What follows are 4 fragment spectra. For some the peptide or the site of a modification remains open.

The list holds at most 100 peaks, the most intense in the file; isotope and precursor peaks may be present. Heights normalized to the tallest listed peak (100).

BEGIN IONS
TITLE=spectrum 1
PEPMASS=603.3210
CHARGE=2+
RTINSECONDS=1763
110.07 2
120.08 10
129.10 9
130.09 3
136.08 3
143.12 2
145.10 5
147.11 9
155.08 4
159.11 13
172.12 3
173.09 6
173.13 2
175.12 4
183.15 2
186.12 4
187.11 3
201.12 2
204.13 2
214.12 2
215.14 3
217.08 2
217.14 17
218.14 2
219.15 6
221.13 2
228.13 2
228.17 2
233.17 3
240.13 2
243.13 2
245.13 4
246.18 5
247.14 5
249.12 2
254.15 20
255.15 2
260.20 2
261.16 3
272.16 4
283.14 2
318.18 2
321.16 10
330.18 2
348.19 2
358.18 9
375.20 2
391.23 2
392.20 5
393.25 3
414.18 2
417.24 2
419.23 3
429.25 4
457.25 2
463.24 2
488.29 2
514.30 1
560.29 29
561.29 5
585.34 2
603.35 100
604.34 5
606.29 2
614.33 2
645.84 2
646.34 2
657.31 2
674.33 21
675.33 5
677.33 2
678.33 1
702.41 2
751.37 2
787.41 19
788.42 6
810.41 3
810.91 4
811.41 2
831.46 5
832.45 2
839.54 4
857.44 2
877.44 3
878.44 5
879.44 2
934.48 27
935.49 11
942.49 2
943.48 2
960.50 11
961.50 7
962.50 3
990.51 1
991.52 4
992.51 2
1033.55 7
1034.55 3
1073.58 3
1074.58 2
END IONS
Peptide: ATVFLNPAAC[Propionamide]K (highly likely, 90%)
Chemical formula: C54H88N14O15S | Organism: Homo sapiens | Order taken from the database: A1-T2
Annotated peaks: 120.08: imm F; 129.10: y1-H2O; 130.09: y1-NH3; 145.10: a2; 147.11: y1; 155.08: b2-H2O; 173.09: b2; 173.13: internal-TV-CO; 201.12: internal-TV; 219.15: internal-VF-CO; 228.13: internal-LN; 233.17: internal-FL-CO; 240.13: internal-PAA; 247.14: internal-VF; 254.15: b3-H2O; 255.15: b3-H2O 13C; 261.16: internal-FL; 272.16: b3; 283.14: internal-NPA; 321.16: y2; 330.18: internal-TVF-H2O; 348.19: internal-TVF; 375.20: internal-FLN; 391.23: a4; 392.20: y3; 414.18: internal-PAAC[Propionamide]; 419.23: b4; 463.24: y4; 514.30: b5-H2O; 560.29: y5; 561.29: y5 13C; 657.31: y6-NH3; 674.33: y6; 675.33: y6 13C; 787.41: y7; 788.42: y7 13C; 934.48: y8; 935.49: y8 13C; 1033.55: y9; 1034.55: y9 13C

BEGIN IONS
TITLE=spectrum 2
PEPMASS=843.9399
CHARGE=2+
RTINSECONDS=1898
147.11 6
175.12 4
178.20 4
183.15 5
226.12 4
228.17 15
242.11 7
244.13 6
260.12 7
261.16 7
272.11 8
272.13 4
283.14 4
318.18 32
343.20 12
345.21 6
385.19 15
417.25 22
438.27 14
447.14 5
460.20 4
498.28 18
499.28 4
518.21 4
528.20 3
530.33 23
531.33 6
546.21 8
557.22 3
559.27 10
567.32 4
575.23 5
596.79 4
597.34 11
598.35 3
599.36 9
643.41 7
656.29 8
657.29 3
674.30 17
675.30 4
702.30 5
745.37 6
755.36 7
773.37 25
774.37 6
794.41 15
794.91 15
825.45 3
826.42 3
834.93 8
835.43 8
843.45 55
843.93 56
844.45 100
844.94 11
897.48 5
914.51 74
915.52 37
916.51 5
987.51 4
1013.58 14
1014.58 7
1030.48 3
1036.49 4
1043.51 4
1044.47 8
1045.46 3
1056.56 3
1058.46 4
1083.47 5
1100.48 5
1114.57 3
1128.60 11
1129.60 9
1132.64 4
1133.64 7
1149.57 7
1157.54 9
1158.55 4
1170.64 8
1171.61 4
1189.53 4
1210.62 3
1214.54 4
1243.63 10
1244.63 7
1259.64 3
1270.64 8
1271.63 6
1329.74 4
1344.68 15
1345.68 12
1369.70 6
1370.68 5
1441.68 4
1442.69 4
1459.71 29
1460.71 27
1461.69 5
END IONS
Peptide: VKDSEDVPM[Carbamidomethyl]VLVGNK (more likely than not, 70%); or anything else (less likely, 30%)
Annotated peaks: 147.11: y1; 228.17: b2; 244.13: y2-NH3; 261.16: y2; 318.18: y3; 343.20: b3; 385.19: internal-VPM[Carbamidomethyl]; 417.25: y4; 447.14: internal-DSED; 460.20: internal-KDSE; 498.28: internal-PM[Carbamidomethyl]VL; 499.28: internal-PM[Carbamidomethyl]VL 13C; 530.33: y5; 531.33: y5 13C; 559.27: b5; 597.34: internal-PM[Carbamidomethyl]VLV; 656.29: b6-H2O; 674.30: b6; 675.30: b6 13C; 745.37: a7; 755.36: b7-H2O; 773.37: b7; 774.37: b7 13C; 794.41: y14^2; 794.91: y14^2 13C; 834.93: precursor-H2O^2; 835.43: precursor-H2O^2 13C; 843.93: precursor^2; 897.48: y8-NH3; 914.51: y8; 915.52: y8 13C; 916.51: y8 13C2; 1013.58: y9; 1014.58: y9 13C; 1128.60: y10; 1129.60: y10 13C; 1157.54: b10; 1158.55: b10 13C; 1270.64: b11; 1271.63: b11 13C; 1344.68: y12; 1345.68: y12 13C; 1369.70: b12; 1441.68: y13-H2O; 1442.69: y13-H2O 13C; 1459.71: y13; 1460.71: y13 13C

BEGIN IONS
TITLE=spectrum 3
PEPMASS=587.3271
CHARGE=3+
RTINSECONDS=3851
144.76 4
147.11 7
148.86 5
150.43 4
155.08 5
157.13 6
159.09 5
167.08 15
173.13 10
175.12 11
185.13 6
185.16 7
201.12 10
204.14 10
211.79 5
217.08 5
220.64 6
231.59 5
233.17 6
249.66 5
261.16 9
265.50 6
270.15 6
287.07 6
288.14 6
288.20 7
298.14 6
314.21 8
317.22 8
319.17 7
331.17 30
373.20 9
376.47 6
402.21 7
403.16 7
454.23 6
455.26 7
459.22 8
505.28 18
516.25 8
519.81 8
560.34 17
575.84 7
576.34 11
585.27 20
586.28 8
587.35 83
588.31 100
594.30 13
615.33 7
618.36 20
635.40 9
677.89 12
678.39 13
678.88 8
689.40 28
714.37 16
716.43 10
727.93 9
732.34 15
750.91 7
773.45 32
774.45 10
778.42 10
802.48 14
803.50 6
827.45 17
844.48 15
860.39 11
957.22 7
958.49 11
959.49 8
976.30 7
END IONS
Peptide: VIQC[Propionamide]GAALMLALGMIGK (more likely than not, 65%); or anything else (less likely, 35%)
Annotated peaks: 147.11: y1; 185.16: a2; 204.14: y2; 317.22: y3; 505.28: y5; 618.36: y6; 689.40: y7; 714.37: b7; 802.48: y8; 827.45: b8; 958.49: b9; 959.49: b9 13C

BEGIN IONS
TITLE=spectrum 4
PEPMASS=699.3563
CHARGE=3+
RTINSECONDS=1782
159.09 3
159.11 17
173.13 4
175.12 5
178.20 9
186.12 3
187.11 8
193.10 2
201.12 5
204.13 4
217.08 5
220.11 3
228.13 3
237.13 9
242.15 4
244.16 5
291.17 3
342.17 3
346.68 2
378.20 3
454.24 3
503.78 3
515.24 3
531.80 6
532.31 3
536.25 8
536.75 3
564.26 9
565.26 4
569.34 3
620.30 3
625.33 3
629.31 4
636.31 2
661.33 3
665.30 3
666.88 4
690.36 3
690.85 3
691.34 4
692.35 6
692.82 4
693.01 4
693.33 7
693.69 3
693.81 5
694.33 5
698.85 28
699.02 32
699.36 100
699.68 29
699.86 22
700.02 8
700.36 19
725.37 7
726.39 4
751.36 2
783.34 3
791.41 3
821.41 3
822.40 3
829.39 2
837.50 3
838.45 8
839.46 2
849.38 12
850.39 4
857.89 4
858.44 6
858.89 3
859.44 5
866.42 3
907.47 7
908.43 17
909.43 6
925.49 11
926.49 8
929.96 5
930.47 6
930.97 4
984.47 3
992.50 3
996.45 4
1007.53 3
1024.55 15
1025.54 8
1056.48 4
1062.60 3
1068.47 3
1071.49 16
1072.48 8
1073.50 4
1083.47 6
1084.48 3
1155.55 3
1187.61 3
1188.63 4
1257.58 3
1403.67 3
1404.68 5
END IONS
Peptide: [Carbamidomethyl]-AC[Carbamidomethyl]ARPLISVYSEKGESSGK (more likely than not, 65%); or anything else (less likely, 35%)
Annotated peaks: 186.12: y2-H2O; 187.11: y2-NH3; 204.13: y2; 291.17: y3; 346.68: y7^2; 378.20: y4; 536.25: y10^2; 536.75: y10^2 13C; 564.26: y6; 565.26: y6 13C; 620.30: y12-H2O^2; 629.31: y12^2; 692.35: y7; 693.69: precursor-NH3^3; 821.41: y8; 908.43: y9; 909.43: y9 13C; 1007.53: b9-H2O; 1025.54: b9; 1071.49: y10; 1072.48: y10 13C; 1188.63: b10; 1257.58: y12; 1404.68: b12

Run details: Derived from Homo sapiens. Flag immunoprecipitation-mass spectrometry was used to find proteins that interact with CDK4, seeking deubiquitinases that control CDK4 stability. HEK-293T cells were transfected with Flag-tagged CDK4 or an empty Flag vector and the anti-Flag pull-downs were compared. Sample details: strain: HEK-293T; material: cells; genotype: Flag empty vector; treatment: anti-Flag immunoprecipitation; time: 48 h after transfection; extract: Flag M2-agarose pull-down, SDS-PAGE. Digestion of the proteins employed trypsin. The measurements used Orbitrap Fusion Lumos as the mass spectrometer and HCD for fragmentation.